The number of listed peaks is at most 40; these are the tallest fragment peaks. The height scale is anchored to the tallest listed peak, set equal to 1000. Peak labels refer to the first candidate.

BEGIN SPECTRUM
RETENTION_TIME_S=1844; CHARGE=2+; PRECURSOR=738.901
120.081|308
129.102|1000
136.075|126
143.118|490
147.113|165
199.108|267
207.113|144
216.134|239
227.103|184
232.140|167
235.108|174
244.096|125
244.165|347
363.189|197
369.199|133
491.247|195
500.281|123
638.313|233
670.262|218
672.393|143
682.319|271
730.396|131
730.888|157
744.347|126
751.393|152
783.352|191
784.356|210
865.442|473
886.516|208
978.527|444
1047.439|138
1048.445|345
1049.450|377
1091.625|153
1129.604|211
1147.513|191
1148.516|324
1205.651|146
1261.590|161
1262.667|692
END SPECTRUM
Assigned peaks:
  147.11 y1 +K
  244.17 y2 +P
  886.52 y7
  1129.60 y9 +NE
  235.11 b2 +FS
  129.10 y1-18
  207.11 a2
  120.08 immonium F
Peptide call: FSLNETINWKPK
Confidence: 0.90
Modified residues: none
Chemical formula: C69H105N17O19
Theoretical neutral mass: 1475.7773 Da
Share of listed intensity explained: 25%
Organism: Cellulophaga lytica
Measured neutral mass: 1475.787 Da
Stretches of unproven order: F1-S2, N4-E5, T6-K10

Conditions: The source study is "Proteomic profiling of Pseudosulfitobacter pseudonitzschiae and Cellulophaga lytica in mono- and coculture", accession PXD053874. The study's record names Cellulophaga lytica and Pseudosulfitobacter pseudonitzschiae. The sample: material: cells from agar colonies; medium: RMAR agar (1.2% agar). Protein cleavage by trypsin. Fragmentation: HCD; instrument: Orbitrap Exploris 480.